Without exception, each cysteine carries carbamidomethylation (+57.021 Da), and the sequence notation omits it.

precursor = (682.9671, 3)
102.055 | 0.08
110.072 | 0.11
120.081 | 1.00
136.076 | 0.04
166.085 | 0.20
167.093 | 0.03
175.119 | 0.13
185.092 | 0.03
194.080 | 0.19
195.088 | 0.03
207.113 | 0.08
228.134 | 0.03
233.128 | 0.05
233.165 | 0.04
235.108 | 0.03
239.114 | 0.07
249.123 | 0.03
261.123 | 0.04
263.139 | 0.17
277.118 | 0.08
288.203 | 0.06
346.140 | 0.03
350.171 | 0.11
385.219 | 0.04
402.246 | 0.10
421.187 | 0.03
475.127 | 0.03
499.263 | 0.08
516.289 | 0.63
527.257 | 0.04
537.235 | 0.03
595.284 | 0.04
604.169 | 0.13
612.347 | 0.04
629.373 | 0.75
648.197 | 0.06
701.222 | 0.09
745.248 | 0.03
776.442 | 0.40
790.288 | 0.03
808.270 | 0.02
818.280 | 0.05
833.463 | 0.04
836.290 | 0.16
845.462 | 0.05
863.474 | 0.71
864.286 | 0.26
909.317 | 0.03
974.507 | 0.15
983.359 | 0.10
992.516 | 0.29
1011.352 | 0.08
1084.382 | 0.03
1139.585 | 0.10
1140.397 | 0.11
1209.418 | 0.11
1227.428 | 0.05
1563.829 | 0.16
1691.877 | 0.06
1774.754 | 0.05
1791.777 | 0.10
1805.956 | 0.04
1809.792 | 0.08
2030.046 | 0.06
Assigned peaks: 120.081 = imm(F); 629.373 = y5; 863.474 = y7; 516.289 = y4; 776.442 = y6; 992.516 = y8; 974.507 = y8-H2O; 175.119 = y1; 110.072 = imm(H); 402.246 = y3; 1139.585 = y9; 499.263 = y4-NH3; 102.055 = imm(E); 207.113 = internal SF-CO; 277.118 = internal FE; 239.114 = b2; 648.197 = b5; 288.203 = y2; 233.128 = internal PY-CO; 845.462 = y7-H2O; 261.123 = internal PY; 385.219 = y3-NH3; 136.076 = imm(Y); 612.347 = y5-NH3; 235.108 = internal SF; 228.134 = internal NL; 537.235 = internal PYFE; 249.123 = internal FE-CO; 745.248 = b6
Ranking:
1) THNLEPYFESFINNLR + an iron(III) ion in place of three protons (+52.911 Da) (site open) (high, 90%)
Source protein: Keratin, type II cytoskeletal 1 (KRT1, P04264)
Measured neutral mass: 2045.879 Da

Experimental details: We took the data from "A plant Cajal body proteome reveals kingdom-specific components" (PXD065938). The sample was obtained from Nicotiana benthamiana. Sample conditions: material: leaf; extract: streptavidin-enriched biotinylated proteins; treatment: biotin labelling; method: Q Exactive HF, top7; pooled peak list. Digestion protease: trypsin. The peak lists were processed by MaxQuant, which moves fragments of known charge to their 1+ m/z.